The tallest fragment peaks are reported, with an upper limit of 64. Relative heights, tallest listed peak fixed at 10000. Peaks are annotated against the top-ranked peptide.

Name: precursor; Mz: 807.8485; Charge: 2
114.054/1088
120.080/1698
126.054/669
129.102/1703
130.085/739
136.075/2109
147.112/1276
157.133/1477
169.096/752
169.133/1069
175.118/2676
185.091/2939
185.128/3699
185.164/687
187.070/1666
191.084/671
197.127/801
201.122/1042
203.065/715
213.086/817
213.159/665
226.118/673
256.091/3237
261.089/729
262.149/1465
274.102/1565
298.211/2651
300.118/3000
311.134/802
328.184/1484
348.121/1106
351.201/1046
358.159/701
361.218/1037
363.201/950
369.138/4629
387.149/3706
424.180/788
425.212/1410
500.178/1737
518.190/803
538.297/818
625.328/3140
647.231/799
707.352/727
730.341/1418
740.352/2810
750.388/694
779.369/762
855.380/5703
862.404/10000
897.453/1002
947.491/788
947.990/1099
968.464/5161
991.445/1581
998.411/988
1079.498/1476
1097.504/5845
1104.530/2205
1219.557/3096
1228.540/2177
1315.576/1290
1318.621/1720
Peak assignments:
  175.118 y1
  262.149 y2
  425.212 y3
  538.297 y4
  625.328 y5
  740.352 y6
  855.380 y7
  968.464 y8
  1097.504 y9
  1228.540 y10
  1315.576 y11
  114.054 b1
  185.091 b2
  300.118 b3
  387.149 b4
  518.190 b5
  647.231 b6
  1079.498 y9-H2O
  369.138 b4-H2O
  500.178 b5-H2O
  187.070 int. AD
  201.122 int. SL
  203.065 int. DS
  256.091 int. ADS-H2O
  261.089 int. ME
  274.102 int. ADS
  348.121 int. SME
  358.159 int. EID
  136.075 immonium Y
Top candidate: [Acetyl]-AADSMEIDDSLYSR
Chance of being right: 0.99
Close rivals: -
Modifications: acetylation on the N-terminus
Chemical formula: C66H103N17O28S
Precursor mass error: -3.4 ppm
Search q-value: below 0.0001
Source protein: Ubiquitin-like modifier-activating enzyme 6 (UBA6, A0A671UEJ7)
Taxon: Sparus aurata
Precursor neutral mass: 1613.682 Da
Another precursor seems to contribute: ALLVDLEPGTMDSVR [z=2] - b2 185.128, b3 298.211, y3 361.218, y8 862.404, y9 991.445, y10 1104.530, y11 1219.557, y12 1318.621

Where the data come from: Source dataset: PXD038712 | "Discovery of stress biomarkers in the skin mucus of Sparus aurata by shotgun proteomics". Taxonomy: Sparus aurata. The sample: material: skin mucus; treatment: hypoxia. The sample was digested using trypsin. Recorded on Q Exactive.